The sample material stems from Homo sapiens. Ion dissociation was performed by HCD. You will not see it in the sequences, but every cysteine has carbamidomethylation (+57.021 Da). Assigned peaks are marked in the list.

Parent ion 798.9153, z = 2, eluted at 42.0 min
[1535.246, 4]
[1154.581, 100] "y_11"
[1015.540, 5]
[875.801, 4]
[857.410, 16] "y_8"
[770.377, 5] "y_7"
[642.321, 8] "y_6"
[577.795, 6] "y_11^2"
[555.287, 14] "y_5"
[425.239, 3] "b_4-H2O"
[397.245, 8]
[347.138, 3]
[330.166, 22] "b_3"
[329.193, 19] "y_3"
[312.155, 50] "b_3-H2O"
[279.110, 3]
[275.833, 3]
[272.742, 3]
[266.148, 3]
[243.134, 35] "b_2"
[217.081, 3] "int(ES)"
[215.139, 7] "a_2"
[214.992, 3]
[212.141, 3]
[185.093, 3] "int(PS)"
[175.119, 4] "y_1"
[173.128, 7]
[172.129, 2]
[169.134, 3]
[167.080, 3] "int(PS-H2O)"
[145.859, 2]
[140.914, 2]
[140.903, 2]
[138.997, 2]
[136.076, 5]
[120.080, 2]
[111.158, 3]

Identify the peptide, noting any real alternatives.
LESIPSLSQSPEPGR
Probability: 99%

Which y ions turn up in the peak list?
y1, y3, y5, y6, y7, y8 and y11.

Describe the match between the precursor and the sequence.
The calculated m/z equals 798.9150; accordingly, the error equals +0.3 ppm.

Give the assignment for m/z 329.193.
At m/z 329.193: y_3, corresponding to the last 3 residues (PGR), charge 1+.